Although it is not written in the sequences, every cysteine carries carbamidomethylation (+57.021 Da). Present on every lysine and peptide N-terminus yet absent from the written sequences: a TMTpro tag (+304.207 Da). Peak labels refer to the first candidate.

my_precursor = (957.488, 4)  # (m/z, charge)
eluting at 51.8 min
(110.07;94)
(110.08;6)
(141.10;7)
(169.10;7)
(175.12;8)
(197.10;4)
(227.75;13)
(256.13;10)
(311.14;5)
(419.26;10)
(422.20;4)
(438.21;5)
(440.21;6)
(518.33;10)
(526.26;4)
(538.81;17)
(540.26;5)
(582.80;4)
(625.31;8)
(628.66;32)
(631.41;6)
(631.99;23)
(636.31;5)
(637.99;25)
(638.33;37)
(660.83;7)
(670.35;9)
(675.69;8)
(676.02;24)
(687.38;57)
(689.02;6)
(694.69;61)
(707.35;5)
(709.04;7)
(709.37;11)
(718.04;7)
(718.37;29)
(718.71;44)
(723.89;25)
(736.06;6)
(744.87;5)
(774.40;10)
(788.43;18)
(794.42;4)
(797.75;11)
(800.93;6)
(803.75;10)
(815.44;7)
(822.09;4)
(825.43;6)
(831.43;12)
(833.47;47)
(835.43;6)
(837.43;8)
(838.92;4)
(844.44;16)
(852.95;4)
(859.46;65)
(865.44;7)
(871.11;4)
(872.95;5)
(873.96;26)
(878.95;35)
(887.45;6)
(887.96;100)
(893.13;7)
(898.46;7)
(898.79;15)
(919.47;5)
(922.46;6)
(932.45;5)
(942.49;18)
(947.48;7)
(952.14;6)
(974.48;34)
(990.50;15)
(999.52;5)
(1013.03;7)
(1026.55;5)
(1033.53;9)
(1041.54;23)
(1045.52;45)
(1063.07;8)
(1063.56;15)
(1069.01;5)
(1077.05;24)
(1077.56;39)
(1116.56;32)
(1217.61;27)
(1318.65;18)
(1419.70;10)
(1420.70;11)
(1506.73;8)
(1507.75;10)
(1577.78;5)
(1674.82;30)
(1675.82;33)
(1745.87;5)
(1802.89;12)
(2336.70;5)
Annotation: 175.12 [y1] | 687.38 [y7] | 788.43 [y8] | 859.46 [y9] | 974.48 [y10] | 1045.52 [y11] | 1116.56 [y12] | 1217.61 [y13] | 1318.65 [y14] | 1419.70 [y15] | 1506.73 [y16] | 1577.78 [y17] | 1674.82 [y18] | 1745.87 [y19] | 1802.89 [y20] | 419.26 [b1] | 518.33 [b2] | 631.41 [b3] | 833.47 [b5] | 538.81 [b7^2] | 723.89 [b11^2] | 800.93 [b13^2] | 844.44 [b14^2] | 887.96 [b15^2] | 637.99 [b16^3] | 1013.03 [b17^2] | 675.69 [b17^3] | 1041.54 [b18^2] | 694.69 [b18^3] | 1077.05 [b19^2] | 718.37 [b19^3] | 774.40 [b21^3] | 670.35 [y7-17] | 744.87 [y16-18^2] | 835.43 [b14-18^2] | 878.95 [b15-18^2] | 947.48 [b16-18^2] | 141.10 [internal-PA-28] | 169.10 [internal-PA] | 256.13 [internal-PAS] | 110.07 [H immonium] | 638.33 [b16^3 M+1] | 718.71 [b19^3 M+1] | 1077.56 [b19^2 M+1] | 1420.70 [y15 M+1] | 1507.75 [y16 M+1] | 1675.82 [y18 M+1]
Proposed peptide: NVLSDSRPAMAPGSSHLGAPASTTTAADATPSGSLAR
Match confidence: 0.99
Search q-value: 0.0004
Protein match: Coronin-1B (CORO1B, Q9BR76)
Protein positions: 410-446
Organism: Homo sapiens
Order not shown by the fragments: S4-D5, S6-R7, P8-A11, P12-G13, P31-A36

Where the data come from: Sample: Homo sapiens. Conditions of this sample: material: cells. The peptides come from proteins digested with trypsin. Ion dissociation was performed by HCD.